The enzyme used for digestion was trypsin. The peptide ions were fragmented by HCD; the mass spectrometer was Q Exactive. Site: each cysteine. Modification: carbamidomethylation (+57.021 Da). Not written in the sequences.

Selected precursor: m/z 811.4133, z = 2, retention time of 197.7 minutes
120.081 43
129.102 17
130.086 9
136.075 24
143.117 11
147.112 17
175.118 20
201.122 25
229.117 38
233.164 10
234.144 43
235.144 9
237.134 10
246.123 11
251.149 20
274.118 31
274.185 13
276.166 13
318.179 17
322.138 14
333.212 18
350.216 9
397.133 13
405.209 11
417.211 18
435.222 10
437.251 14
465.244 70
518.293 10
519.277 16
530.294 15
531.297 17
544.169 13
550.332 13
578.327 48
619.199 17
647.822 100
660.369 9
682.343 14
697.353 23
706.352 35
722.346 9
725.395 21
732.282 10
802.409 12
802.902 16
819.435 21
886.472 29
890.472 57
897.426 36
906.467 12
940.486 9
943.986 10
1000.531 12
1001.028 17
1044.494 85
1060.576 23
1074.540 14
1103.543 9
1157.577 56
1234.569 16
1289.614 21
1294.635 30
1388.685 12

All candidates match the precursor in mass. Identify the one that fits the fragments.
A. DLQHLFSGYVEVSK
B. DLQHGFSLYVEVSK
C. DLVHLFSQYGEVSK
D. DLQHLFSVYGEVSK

(C)
Per candidate, the matched b and y ions number 7 for A, 7 for B, 19 for C and 11 for D.

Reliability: 0.99
Annotated peaks: immonium F 120.081, y1-H2O 129.102, y1-NH3 130.086, immonium Y 136.075, y1 147.112, a2 201.122, b2 229.117, y2 234.144, int(VH) 237.134, int(HL) 251.149, y3 333.212, int(LVH) 350.216, a4 437.251, b4 465.244, y5 519.277, a5 550.332, b5 578.327, y11++ 647.822, y6 682.343, y12++ 697.353, b6 725.395, parent-H2O++ 802.409, parent-NH3++ 802.902, y8 897.426, b8 940.486, y9 1044.494, b9 1103.543, y10 1157.577, b11 1289.614, y11 1294.635, b12 1388.685